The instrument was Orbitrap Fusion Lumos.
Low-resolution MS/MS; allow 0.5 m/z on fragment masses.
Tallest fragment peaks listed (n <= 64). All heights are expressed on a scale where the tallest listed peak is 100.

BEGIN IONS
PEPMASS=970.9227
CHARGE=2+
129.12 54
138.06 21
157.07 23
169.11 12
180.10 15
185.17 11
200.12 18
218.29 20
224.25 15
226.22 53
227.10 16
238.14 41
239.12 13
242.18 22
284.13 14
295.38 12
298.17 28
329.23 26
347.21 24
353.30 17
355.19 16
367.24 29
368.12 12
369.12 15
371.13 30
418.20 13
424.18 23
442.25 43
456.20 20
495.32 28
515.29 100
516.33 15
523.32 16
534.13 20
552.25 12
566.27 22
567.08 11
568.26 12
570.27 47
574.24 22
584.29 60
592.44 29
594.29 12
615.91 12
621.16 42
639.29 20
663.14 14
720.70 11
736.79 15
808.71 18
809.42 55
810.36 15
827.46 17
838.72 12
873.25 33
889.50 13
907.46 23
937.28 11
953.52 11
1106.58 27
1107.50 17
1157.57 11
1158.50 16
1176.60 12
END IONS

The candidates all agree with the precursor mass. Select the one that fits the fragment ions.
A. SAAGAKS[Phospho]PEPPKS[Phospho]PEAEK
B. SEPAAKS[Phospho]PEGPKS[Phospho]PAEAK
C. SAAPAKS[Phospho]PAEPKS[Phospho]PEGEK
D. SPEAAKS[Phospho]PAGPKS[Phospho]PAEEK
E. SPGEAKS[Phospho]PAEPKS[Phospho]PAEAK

Answer: E
b and y ions with a match: 2 for A, 9 for B, 1 for C, 3 for D and 14 for E.

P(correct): 98%
Peak annotations:
- y5, 515.29
- y6-H3PO4, 584.29
- y8-H3PO4, 809.42
- y1-H2O, 129.12
- b6, 570.27
- b5, 442.25
- b4, 371.13
- y11-H3PO4, 1106.58
- y3-H2O, 329.23
- y3, 347.21
- a2, 157.07
- y8, 907.46
- b5-H2O, 424.18
- b3, 242.18
- y2, 218.29
- b7-H3PO4, 639.29
- y2-H2O, 200.12
- y10, 1107.50
- y7, 810.36
- y5 M+1, 516.33
- y4, 418.20
- b6-H2O, 552.25
- b2, 185.17